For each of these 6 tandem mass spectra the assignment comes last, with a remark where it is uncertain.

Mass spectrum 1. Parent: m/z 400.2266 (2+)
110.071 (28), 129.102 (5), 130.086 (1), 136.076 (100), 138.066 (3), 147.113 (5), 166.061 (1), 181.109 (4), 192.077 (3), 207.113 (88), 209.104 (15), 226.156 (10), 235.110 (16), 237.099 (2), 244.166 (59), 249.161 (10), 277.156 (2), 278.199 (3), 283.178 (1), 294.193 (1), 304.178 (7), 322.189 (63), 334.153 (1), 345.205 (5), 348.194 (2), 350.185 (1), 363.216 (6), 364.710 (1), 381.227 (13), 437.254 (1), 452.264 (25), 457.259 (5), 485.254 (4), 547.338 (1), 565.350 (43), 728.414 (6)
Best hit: AYIAHPK, probability 0.99
Share of listed intensity explained: 94%; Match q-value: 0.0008; Specificity: one end was not made by the enzyme; Order not shown by the fragments: none
Annotated peaks:
* 147.113 = y1
* 244.166 = y2
* 381.227 = y3
* 452.264 = y4
* 565.350 = y5
* 283.178 = y5^2
* 728.414 = y6
* 364.710 = y6^2
* 235.110 = b2
* 348.194 = b3
* 129.102 = y1-H2O
* 130.086 = y1-NH3
* 226.156 = y2-H2O
* 363.216 = y3-H2O
* 207.113 = a2
* 181.109 = int AH-CO
* 209.104 = int AH
* 249.161 = int YI-CO
* 277.156 = int YI
* 322.189 = int IAH
* 485.254 = int YIAH
* 110.071 = imm H
* 136.076 = imm Y

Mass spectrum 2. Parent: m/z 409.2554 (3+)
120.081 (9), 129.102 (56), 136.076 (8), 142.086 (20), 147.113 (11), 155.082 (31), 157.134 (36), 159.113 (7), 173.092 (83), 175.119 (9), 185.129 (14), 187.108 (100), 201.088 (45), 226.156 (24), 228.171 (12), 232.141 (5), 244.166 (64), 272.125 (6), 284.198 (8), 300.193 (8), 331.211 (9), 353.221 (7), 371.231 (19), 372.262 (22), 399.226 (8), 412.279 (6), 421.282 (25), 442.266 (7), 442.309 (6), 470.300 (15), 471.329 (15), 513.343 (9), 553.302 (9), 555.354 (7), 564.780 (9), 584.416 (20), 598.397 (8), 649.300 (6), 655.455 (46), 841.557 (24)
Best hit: AEAIK[Carboxymethyl]ALVKPK, probability 0.75
Annotated peaks:
* 147.113 = y1
* 244.166 = y2
* 372.262 = y3
* 471.329 = y4
* 584.416 = y5
* 655.455 = y6
* 841.557 = y7
* 421.282 = y7^2
* 513.343 = y9^2
* 201.088 = b2
* 272.125 = b3
* 129.102 = y1-H2O
* 226.156 = y2-H2O
* 284.198 = y5-NH3^2
* 553.302 = b5-H2O
* 173.092 = a2
* 157.134 = int AI-CO
* 185.129 = int AI
* 228.171 = int VK
* 300.193 = int IK[Carboxymethyl]
* 371.231 = int AIK[Carboxymethyl]
* 442.266 = int AIK[Carboxymethyl]A
* 470.300 = int K[Carboxymethyl]ALV

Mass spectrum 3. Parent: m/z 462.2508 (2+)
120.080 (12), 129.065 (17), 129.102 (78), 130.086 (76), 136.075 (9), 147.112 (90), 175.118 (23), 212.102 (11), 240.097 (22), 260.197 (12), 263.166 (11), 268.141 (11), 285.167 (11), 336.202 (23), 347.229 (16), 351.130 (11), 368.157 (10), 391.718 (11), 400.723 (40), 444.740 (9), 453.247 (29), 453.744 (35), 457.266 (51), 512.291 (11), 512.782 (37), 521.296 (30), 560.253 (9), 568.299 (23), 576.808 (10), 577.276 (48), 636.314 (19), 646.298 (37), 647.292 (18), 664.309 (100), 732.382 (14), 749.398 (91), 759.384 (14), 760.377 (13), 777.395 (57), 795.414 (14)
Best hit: QRYESLK, probability 0.95
Share of listed intensity explained: 65%; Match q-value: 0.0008; Specificity: one end was not made by the enzyme; Order not shown by the fragments: Q1-R2, Y3-E4
Annotated peaks:
* 147.112 = y1
* 260.197 = y2
* 347.229 = y3
* 285.167 = b2
* 577.276 = b4
* 664.309 = b5
* 777.395 = b6
* 129.102 = y1-H2O
* 130.086 = y1-NH3
* 268.141 = b2-NH3
* 560.253 = b4-NH3
* 646.298 = b5-H2O
* 759.384 = b6-H2O
* 760.377 = b6-NH3
* 636.314 = a5
* 749.398 = a6
* 453.247 = precursor-H2O^2
* 453.744 = precursor-NH3^2
* 136.075 = imm Y

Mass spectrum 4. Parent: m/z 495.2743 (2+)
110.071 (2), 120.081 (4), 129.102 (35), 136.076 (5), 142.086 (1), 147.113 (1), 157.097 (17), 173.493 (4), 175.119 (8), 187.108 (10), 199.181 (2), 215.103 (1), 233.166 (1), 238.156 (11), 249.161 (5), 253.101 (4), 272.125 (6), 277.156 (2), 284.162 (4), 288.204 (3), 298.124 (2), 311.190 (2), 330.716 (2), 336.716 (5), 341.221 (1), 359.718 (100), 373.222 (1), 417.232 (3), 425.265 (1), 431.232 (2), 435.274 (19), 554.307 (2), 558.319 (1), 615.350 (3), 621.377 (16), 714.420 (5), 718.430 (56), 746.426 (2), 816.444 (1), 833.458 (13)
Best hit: GVDPK[Carboxymethyl]FLR, probability 0.75
Annotated peaks:
* 175.119 = y1
* 288.204 = y2
* 435.274 = y3
* 621.377 = y4
* 311.190 = y4^2
* 718.430 = y5
* 359.718 = y5^2
* 833.458 = y6
* 417.232 = y6^2
* 157.097 = b2
* 272.125 = b3
* 129.102 = a2
* 187.108 = int VD-CO
* 215.103 = int VD
* 284.162 = int PK[Carboxymethyl]
* 431.232 = int PK[Carboxymethyl]F
* 120.081 = imm F

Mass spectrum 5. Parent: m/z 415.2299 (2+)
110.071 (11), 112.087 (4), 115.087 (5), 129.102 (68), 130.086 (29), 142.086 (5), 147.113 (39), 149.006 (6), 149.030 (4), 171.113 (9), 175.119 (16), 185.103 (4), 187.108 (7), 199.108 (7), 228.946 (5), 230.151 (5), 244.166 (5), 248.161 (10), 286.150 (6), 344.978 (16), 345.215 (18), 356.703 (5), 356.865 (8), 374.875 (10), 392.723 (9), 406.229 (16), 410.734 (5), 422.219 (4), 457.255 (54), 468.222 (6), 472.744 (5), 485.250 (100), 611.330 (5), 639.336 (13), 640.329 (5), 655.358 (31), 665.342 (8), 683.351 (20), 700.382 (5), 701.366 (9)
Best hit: [Formyl]-RTQAPTK, probability 0.85
Share of listed intensity explained: 73%; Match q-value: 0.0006; Order not shown by the fragments: Q3-A4
Annotated peaks:
* 147.113 = y1
* 248.161 = y2
* 345.215 = y3
* 185.103 = b1
* 286.150 = b2
* 485.250 = b4
* 683.351 = b6
* 129.102 = y1-H2O
* 130.086 = y1-NH3
* 230.151 = y2-H2O
* 468.222 = b4-NH3
* 665.342 = b6-H2O
* 457.255 = a4
* 655.358 = a6
* 406.229 = precursor-H2O^2
* 171.113 = int PT-CO
* 199.108 = int PT
* 112.087 = imm R-NH3

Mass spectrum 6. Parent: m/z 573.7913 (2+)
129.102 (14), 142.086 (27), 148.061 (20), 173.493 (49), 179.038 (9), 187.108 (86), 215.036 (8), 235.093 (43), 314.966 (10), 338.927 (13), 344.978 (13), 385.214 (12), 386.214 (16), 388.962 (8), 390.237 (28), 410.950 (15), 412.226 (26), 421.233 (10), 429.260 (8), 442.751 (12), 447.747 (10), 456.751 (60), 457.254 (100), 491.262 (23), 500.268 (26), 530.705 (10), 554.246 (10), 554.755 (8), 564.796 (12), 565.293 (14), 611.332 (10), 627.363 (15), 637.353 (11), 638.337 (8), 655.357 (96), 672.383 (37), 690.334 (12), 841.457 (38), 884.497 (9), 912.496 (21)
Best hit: RTQAPTK[Carboxymethyl]ASE, probability 0.75
Annotated peaks:
* 148.061 = y1
* 235.093 = y2
* 690.334 = y6
* 386.214 = b3
* 457.254 = b4
* 655.357 = b6
* 841.457 = b7
* 421.233 = b7^2
* 912.496 = b8
* 456.751 = b8^2
* 500.268 = b9^2
* 412.226 = b7-H2O^2
* 447.747 = b8-H2O^2
* 491.262 = b9-H2O^2
* 429.260 = a4
* 627.363 = a6
* 884.497 = a8
* 385.214 = int PTK[Carboxymethyl]

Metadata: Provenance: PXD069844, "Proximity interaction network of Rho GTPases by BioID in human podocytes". The sample under study is from Homo sapiens. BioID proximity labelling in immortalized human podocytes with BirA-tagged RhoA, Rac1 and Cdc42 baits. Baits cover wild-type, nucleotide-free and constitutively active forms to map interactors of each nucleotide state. Doxycycline-induced BirA-Rho GTPase, 50 uM biotin 16 h, RIPA lysis, streptavidin pulldown, gel stacking band, trypsin digestion, nanoLC 3 h gradient, Orbitrap Fusion HCD, Mascot search. Peptides were generated by digestion with trypsin. Instrument = Orbitrap Fusion.